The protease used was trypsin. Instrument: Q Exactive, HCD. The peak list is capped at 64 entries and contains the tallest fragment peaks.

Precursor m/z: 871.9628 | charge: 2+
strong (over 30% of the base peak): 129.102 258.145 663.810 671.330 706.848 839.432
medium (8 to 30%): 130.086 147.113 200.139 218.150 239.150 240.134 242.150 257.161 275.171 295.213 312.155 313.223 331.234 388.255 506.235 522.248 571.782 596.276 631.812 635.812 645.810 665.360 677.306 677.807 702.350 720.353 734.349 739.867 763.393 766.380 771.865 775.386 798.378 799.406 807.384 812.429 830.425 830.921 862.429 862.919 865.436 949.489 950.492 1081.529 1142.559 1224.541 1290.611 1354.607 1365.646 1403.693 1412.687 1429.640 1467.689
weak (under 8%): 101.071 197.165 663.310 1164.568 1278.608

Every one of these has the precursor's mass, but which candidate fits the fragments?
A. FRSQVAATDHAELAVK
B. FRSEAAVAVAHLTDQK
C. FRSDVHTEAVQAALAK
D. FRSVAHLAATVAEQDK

The answer is C, FRSDVHTEAVQAALAK. The b and y ion matches total 1 for A, 3 for B, 12 for C and 1 for D.

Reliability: 99%
Explained peaks:
| m/z | ion |
|---|---|
| 147.113 | y(1) |
| 218.150 | y(2) |
| 331.234 | y(3) |
| 506.235 | b(4) |
| 522.248 | b(9)++ |
| 1142.559 | b(10) |
| 571.782 | b(10)++ |
| 635.812 | b(11)++ |
| 671.330 | b(12)++ |
| 1412.687 | b(13) |
| 706.848 | b(13)++ |
| 763.393 | b(14)++ |
| 129.102 | y(1)-H2O |
| 130.086 | y(1)-NH3 |
| 101.071 | imm(Q) |
Likely co-fragmented peptide: KALSNMM(+15.99)HFGGYIQK, charge 2, m/z 870.93; its peaks: b(2) 200.139, y(2) 275.171, b(3) 313.223, y(3) 388.255, y(6) 665.360, y(7) 812.429, y(8) 949.489